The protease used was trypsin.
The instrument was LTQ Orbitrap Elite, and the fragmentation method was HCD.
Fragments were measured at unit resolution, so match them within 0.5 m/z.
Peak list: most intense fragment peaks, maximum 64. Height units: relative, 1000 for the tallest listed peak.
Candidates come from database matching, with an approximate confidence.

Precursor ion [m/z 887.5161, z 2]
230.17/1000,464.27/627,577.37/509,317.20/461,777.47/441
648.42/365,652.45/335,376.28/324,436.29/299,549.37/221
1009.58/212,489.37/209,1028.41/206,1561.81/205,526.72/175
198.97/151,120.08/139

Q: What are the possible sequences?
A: [+229.1629]-SFIAEMTIYIK[+229.1629]
Estimated confidence: firm, 99%

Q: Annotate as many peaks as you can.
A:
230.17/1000 ?,464.27/627 b2,577.37/509 b3,317.20/461 b1,777.47/441 b5
648.42/365 b4,652.45/335 y3,376.28/324 y1,436.29/299 a2,549.37/221 a3
1009.58/212 b7,489.37/209 y2,1028.41/206 ?,1561.81/205 ?,526.72/175 ?
198.97/151 ?,120.08/139 imm F

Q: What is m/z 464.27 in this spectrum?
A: For m/z 464.27, the assignment is b2: the first 2 residues (SF), charge 1+.